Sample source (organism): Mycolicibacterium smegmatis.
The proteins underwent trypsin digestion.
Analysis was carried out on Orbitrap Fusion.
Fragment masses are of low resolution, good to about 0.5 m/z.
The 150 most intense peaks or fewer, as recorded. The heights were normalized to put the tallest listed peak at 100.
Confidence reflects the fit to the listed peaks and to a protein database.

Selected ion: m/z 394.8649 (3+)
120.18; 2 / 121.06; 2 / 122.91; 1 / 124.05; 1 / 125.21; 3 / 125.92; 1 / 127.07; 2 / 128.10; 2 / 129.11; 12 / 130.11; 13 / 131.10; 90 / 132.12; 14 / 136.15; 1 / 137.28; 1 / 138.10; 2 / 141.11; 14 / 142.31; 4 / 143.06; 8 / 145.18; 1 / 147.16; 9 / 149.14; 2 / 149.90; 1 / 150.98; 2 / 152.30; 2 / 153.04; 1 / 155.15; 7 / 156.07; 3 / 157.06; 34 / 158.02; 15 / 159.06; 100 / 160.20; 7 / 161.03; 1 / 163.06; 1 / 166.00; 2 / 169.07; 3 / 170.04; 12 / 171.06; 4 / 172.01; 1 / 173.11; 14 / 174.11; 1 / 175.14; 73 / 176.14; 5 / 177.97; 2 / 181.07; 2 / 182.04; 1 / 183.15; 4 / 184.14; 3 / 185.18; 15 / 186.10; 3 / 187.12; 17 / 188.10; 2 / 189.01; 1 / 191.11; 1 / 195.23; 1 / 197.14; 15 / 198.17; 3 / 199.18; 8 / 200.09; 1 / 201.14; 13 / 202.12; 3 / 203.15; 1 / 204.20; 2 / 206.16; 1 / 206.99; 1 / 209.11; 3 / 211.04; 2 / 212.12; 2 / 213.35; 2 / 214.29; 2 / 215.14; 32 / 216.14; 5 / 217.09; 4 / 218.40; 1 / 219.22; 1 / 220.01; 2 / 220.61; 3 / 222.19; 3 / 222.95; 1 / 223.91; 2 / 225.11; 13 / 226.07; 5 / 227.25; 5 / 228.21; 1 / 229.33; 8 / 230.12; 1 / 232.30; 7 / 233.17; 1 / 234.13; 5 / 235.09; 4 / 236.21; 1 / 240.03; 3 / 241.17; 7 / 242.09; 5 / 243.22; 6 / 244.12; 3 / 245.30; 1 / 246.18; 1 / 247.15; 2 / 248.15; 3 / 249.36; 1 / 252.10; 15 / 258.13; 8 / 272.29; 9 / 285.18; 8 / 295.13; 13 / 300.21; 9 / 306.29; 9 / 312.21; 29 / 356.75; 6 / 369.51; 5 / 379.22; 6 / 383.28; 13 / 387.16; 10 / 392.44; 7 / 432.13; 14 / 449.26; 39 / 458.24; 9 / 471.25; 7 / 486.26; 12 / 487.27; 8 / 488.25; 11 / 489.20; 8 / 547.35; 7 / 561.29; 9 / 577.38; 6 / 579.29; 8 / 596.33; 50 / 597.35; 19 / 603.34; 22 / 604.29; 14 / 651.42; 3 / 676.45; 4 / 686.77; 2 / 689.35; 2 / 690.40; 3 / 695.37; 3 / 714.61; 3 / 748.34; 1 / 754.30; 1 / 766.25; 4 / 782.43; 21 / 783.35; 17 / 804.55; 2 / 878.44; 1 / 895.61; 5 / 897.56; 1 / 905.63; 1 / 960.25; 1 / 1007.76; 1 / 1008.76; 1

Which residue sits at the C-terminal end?
Arginine, symbol R.

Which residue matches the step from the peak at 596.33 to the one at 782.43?
The observed gap, 186.10, agrees with the residue mass of tryptophan (W), 186.08.

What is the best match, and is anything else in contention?
SAELWFHHR (confident)

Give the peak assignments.
y1 (175.14) | y2 (312.21) | y3 (449.26) | y3^2 (225.11) | y4 (596.33) | y5 (782.43) | y6 (895.61) | b4^2 (201.14) | y2-NH3 (295.13) | y4-NH3 (579.29) | b2-H2O (141.11) | b5-H2O^2 (285.18) | a2 (131.10) | y1-H2O or y2^2 (157.06) | imm F (120.18) | y4+i (597.35)